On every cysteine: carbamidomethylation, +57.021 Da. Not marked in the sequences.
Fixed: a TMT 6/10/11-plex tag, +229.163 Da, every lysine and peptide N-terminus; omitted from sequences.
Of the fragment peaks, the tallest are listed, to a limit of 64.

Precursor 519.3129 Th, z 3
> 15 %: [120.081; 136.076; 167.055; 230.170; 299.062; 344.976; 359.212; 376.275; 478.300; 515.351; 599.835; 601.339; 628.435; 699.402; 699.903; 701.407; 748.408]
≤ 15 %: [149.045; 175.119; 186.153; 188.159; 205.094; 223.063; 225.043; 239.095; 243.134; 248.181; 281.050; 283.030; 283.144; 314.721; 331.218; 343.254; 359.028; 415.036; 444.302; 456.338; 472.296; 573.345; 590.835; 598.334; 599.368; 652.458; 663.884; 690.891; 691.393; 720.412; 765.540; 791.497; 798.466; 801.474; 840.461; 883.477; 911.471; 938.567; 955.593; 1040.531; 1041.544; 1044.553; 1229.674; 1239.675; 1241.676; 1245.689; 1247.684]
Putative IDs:
* ELEFYLRK (prob. 0.99)
Modifications: only the fixed ones; Formula: C68[13C]8H120N14[15N]2O18; Calculated monoisotopic mass: 1554.9176 Da; Precursor mass error: -0.4 ppm; Intensity explained: 45%; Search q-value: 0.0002; Taxon: Homo sapiens; Order taken from the database: L6-R7
Ion assignments: 230.170 intact tag | 601.339 b3 | 136.076 Imm-Y | 748.408 b4 | 376.275 y1 | 120.081 Imm-F | 628.435 y3-17 | 359.212 b1 | 515.351 y2-17 | 478.300 y5(2+) | 472.296 b2 | 911.471 b5 | 791.497 y4-17 | 599.368 y7(2+) | 720.412 a4 | 331.218 a1 | 573.345 a3 | 444.302 a2 | 883.477 a5 | 938.567 y5-17 | 590.835 b7(2+) | 955.593 y5 | 314.721 y3-17(2+)

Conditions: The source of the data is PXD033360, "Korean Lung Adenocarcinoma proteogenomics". Derived from Homo sapiens. Sample details: material: lung tissue; clinical group: never-smoker lung adenocarcinoma without EGFR or ALK alteration; extract: tryptic peptides, high-pH reversed-phase fraction, global proteome; fraction: 13. Peptides were generated by digestion with trypsin. Spectra from Q Exactive, fragmentation method HCD.